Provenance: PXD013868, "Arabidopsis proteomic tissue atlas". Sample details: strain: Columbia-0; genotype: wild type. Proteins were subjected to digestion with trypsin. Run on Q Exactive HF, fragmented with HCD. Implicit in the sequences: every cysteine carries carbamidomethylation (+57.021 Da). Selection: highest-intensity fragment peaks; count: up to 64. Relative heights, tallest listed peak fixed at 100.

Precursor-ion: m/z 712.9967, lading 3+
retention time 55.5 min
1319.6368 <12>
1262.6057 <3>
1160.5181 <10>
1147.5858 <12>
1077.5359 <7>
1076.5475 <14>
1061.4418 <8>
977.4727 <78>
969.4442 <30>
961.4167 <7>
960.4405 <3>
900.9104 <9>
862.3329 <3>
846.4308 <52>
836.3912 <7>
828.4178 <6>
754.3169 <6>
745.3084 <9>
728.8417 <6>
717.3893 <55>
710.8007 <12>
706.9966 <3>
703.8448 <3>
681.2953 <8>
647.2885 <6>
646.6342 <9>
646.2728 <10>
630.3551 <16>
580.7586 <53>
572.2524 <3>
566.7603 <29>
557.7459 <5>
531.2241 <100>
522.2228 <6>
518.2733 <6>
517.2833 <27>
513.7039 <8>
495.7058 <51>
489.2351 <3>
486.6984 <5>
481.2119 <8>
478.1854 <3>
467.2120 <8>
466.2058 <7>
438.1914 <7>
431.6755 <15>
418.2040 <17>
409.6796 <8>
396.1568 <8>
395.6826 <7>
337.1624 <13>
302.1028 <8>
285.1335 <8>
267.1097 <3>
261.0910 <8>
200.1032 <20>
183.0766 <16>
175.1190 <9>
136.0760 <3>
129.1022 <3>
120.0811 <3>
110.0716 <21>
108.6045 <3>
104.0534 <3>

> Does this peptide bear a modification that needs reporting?
No modification to report.

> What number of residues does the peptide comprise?
Number of residues: 19.

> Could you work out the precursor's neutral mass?
Result 2135.968 Da; calc: (m/z − 1.00728) × 3.

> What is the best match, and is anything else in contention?
AQHESQHGDAVMESIVNER (confidence 99%)

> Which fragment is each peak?
104.0534: imm(M), 110.0716: imm(H), 175.1190: y1, 183.0766: b2-NH3, 200.1032: b2, 261.0910: internal ME, 267.1097: internal HE, 337.1624: b3, 409.6796: b7++, 418.2040: y3, 438.1914: b8++, 466.2058: b4, 486.6984: b9-H2O++, 489.2351: y8++, 495.7058: b9++, 522.2228: b10-H2O++, 531.2241: b10++, 580.7586: b11++, 630.3551: y5, 646.2728: b12++, 646.6342: y17+++, 681.2953: b6, 706.9966: p-H2O+++, 710.8007: b13++, 717.3893: y6, 728.8417: y13++, 745.3084: b14-H2O++, 754.3169: b14++, 828.4178: y7-H2O, 836.3912: y15++, 846.4308: y7, 900.9104: y16++, 960.4405: y8-NH3, 969.4442: y17++, 977.4727: y8, 1061.4418: b10, 1076.5475: y9, 1147.5858: y10, 1160.5181: b11, 1262.6057: y11, 1319.6368: y12